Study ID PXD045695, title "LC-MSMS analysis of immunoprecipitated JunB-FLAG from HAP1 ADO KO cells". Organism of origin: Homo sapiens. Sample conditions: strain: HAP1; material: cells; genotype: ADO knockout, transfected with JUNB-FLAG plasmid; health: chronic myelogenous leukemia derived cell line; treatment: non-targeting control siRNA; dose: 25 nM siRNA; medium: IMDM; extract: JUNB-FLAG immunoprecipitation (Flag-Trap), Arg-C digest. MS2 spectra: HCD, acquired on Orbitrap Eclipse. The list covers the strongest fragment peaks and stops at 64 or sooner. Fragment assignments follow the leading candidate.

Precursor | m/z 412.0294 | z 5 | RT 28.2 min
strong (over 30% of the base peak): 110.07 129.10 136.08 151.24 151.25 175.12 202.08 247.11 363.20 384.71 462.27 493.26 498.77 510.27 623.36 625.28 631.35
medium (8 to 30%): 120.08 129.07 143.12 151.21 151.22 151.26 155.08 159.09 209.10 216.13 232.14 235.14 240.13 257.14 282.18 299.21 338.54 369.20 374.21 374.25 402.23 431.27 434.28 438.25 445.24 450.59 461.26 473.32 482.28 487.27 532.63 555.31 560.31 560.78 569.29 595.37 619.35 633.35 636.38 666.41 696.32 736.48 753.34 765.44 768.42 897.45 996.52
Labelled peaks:
175.12,y1
431.27,y3
560.31,y4
631.35,y5
768.42,y6
384.71,y6 2+
897.45,y7
996.52,y8
498.77,y8 2+
555.31,y9 2+
619.35,y10 2+
299.21,b3
462.27,b4
282.18,b3-NH3
445.24,b4-NH3
434.28,a4
110.07,imm H
136.08,imm Y
Best hit: KGLYVEEKIVEHAEKQR, probability 99%
Formula: C91H150N26O28
Calculated monoisotopic mass: 2055.1113 Da
Mass error: -0.3 ppm
Share of listed intensity explained: 35%
Cleavages seen: 11 of 16
Neutral mass: 2055.111 Da
Stretches of unproven order: K1-L3, V5-E7, K15-Q16